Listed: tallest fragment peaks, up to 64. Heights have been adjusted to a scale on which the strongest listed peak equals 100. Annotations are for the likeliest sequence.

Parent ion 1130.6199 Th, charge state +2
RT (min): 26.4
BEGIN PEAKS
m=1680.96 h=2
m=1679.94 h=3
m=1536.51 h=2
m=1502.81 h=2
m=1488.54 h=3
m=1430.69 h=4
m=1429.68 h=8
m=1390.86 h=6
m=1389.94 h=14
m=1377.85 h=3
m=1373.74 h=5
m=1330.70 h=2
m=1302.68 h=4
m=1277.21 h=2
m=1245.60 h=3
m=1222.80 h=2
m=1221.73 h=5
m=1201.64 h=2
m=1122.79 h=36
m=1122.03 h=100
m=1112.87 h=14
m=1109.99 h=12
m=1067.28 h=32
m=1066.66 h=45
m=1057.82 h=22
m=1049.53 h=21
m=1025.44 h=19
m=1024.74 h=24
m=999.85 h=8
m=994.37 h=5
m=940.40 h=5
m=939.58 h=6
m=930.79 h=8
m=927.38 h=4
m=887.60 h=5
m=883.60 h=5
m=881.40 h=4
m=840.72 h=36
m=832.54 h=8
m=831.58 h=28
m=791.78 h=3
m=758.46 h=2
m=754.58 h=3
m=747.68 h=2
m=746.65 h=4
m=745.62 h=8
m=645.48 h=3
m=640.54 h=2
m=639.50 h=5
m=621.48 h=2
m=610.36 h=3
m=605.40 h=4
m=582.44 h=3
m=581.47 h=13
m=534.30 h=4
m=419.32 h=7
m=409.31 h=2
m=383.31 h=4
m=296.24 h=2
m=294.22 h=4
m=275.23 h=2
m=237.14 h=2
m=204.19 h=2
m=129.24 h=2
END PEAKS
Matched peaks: 129.24 [y1-H2O], 581.47 [y5 or b6-NH3], 754.58 [b7], 840.72 [b15^2], 883.60 [b8], 1057.82 [b19^2], 1066.66 [y10-H2O], 1122.03 [prec-H2O^2], 1221.73 [y11], 1222.80 [y11 13C], 1330.70 [b12], 1377.85 [y12], 1389.94 [a13], 1679.94 [b15], 1680.96 [b15 13C]
ID: IGVITNRERHPGSFDVVHVK
Conf.: strong
Modifications: none | Formula: C100H162N32O28 | Calculated monoisotopic mass: 2259.2236 Da | Mass error: +0.7 ppm | Share of listed intensity explained: 43% | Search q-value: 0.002 | Precursor neutral mass: 2259.225 Da | Order taken from the database: I1-R7, H10-G12, S13-D15, V16-V19

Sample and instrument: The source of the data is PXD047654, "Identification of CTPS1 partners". The sample was prepared from Homo sapiens. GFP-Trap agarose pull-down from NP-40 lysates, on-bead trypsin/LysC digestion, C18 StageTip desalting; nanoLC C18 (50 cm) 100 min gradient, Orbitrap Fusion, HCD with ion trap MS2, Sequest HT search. Experimental condition: strain: HEK293T; material: cells; extract: GFP-Trap immunoprecipitate, on-bead tryptic digest. The peptides result from digestion with trypsin. The mass spectrometer used was Orbitrap Fusion, with HCD as the fragmentation method. Expect fragment mass errors of up to 0.5 m/z.